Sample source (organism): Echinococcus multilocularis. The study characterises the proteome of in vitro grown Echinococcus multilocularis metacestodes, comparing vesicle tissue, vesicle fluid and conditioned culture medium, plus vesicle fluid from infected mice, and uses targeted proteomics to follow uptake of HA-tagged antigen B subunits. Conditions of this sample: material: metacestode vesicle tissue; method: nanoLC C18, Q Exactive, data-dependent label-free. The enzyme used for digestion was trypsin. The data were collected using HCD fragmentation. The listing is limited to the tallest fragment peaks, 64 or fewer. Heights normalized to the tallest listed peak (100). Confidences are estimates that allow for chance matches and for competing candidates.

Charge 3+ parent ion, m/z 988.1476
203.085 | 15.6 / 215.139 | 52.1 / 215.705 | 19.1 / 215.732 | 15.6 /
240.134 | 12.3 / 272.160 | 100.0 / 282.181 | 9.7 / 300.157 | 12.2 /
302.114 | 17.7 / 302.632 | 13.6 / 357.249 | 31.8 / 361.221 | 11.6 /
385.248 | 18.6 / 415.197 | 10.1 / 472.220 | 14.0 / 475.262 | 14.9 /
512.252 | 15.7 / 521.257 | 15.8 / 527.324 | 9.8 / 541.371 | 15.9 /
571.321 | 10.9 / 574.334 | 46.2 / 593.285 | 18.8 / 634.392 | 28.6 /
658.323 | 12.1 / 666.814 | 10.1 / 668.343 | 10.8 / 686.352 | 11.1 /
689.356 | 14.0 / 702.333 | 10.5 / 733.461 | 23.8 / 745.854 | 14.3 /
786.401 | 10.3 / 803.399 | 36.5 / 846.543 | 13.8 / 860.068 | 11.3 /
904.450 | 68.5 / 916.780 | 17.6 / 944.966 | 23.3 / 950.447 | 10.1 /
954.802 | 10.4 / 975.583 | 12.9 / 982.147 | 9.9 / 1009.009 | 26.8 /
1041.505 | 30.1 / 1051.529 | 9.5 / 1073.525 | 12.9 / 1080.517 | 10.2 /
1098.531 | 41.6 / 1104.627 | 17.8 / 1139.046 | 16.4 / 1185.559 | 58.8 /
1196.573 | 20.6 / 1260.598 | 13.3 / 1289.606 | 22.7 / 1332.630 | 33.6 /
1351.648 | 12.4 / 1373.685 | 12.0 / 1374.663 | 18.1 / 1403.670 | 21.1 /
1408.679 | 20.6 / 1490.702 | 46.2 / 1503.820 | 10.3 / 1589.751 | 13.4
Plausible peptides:
- TLGLWDMEKGELVSAFSGHTNDVNSVR [99%]
Molecular formula: C128H200N36O43S
Error: -2.7 ppm
Share of listed intensity explained: 76%
Backbone bonds with an ion: 22 of 26
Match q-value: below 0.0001
From protein: Guanine nucleotide binding protein subunit beta (A0A068Y1S0)
Interpreted peaks:
b2+ 215.139
b3+ 272.160
GEL internal 300.157
WD internal 302.114
a4+ 357.249
y3+ 361.221
b4+ 385.248
LWD internal 415.197
GLWD internal 472.220
y4+ 475.262
y9-H2O++ 512.252
y9++ 521.257
b5+ 571.321
y5+ 574.334
y11++ 593.285
y12++ 666.814
b6-H2O+ 668.343
b6+ 686.352
y6+ 689.356
y13++ 702.333
y14++ 745.854
y7+ 803.399
y8+ 904.450
y25+++ 916.780
y18++ 944.966
p-H2O+++ 982.147
y19++ 1009.009
y9+ 1041.505
y20++ 1073.525
b20++ 1080.517
y10+ 1098.531
y21++ 1139.046
y11+ 1185.559
y22++ 1196.573
b11+ 1260.598
y23++ 1289.606
y12+ 1332.630
b12+ 1373.685
y25++ 1374.663
y13+ 1403.670
y14+ 1490.702
y15+ 1589.751